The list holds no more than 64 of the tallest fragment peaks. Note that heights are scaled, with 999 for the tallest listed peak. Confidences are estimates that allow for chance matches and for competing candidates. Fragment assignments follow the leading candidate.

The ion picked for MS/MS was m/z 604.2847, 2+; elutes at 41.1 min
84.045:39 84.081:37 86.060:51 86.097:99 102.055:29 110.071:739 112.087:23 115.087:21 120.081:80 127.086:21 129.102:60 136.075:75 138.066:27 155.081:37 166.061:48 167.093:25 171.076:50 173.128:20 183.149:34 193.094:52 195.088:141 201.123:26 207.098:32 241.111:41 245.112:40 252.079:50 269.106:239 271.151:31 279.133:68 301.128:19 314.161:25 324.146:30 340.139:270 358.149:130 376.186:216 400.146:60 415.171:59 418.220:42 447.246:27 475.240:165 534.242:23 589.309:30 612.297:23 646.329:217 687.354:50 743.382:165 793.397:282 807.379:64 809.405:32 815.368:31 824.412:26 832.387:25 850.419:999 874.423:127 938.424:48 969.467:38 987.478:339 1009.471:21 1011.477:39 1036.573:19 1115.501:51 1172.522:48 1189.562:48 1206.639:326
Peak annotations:
- y2 +PY, 279.133
- y3 +P, 376.186
- y5 +GR, 589.309
- y6 +G, 646.329
- y7 +F, 793.397
- y8 +G, 850.419
- y9 +H, 987.478
- b3 +GYH, 358.149
- b4 +G, 415.171
- b8, 832.387
- b3-H2O, 340.139
- b6-H2O++, 301.128
- b10-NH3, 1009.471
- a2, 193.094
- int. HG-CO, 167.093
- int. HG, 195.088
- int. GGR, 271.151
- int. FGGR, 418.220
- imm H, 110.071
- imm R-NH3, 112.087
- imm F, 120.081
- imm Y, 136.075
Leading candidate: GYHGFGGRPPY, 0.99
Calculated mass: 1206.5570 Da
Mass error: -1.8 ppm
Bond coverage: 7 of 10
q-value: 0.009
From protein: Enamelin (ENAM, Q9NRM1)
Protein positions: 204-214
Observed mass: 1206.555 Da

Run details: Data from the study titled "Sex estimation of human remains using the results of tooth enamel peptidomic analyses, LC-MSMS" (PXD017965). Origin (species): Homo sapiens. Experimental condition: material: tooth enamel (archaeological remains). No protease step here; the peptides were measured undigested. The mass spectrometer used for acquisition was Q Exactive.